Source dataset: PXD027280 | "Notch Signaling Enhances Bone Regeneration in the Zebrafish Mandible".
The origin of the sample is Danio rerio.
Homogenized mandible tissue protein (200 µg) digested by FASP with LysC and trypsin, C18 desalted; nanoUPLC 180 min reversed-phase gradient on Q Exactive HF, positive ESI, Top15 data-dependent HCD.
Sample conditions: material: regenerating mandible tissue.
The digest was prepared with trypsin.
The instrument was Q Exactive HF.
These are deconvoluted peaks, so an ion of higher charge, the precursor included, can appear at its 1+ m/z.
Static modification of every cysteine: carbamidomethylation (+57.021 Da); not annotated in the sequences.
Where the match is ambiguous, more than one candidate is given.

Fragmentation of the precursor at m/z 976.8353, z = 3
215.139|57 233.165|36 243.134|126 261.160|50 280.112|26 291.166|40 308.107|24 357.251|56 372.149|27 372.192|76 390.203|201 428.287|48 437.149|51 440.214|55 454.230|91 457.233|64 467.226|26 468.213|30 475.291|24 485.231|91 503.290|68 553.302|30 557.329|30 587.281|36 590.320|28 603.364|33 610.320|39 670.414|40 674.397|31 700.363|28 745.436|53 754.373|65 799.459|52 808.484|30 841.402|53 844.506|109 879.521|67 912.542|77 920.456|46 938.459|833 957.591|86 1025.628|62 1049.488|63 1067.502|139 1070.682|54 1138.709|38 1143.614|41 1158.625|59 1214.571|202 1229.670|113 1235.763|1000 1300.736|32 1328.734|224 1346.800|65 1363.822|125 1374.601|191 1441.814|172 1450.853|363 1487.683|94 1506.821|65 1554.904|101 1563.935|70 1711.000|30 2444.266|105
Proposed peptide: ADQGLPVLGHVAAVLLCFEPSGSGVYGSK
ID confidence: 99%
Alternative assignments: n/a
PTMs: only the fixed ones | Formula: C131H206N34O40S | Error: -0.4 ppm | Intensity explained: 47% | Bond coverage: 16 of 28 | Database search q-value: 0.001 | Source protein: Uncharacterized protein si:ch211-183d21.1 (si:ch211-183d21.1, A0AC58ISJ4) | Residues whose order the peaks leave open: A1-G4, P6-A12, G22-S23, G27-K29
Annotation:
| m/z | ion |
|---|---|
| 938.46 | y10 |
| 1328.73 | b14 |
| 1214.57 | y12 |
| 1374.60 | y13 |
| 1441.81 | b15 |
| 1067.50 | y11 |
| 1229.67 | b13 |
| 2444.27 | y24 |
| 1554.90 | b16 |
| 1487.68 | y14 |
| 454.23 | y4 |
| 485.23 | b5 |
| 754.37 | y8 |
| 1049.49 | y11-H2O |
| 1158.63 | b12 |
| 841.40 | y9 |
| 437.15 | CFE internal |
| 920.46 | y10-H2O |
| 291.17 | y3 |
| 610.32 | y6 |
| 603.36 | PVLGHV internal |
| 1300.74 | a14 |
| 468.21 | b5-NH3 |
| 553.30 | y5 |
| 372.15 | b4 |
| 280.11 | CF-CO internal |
| 467.23 | b5-H2O |
| 308.11 | CF internal |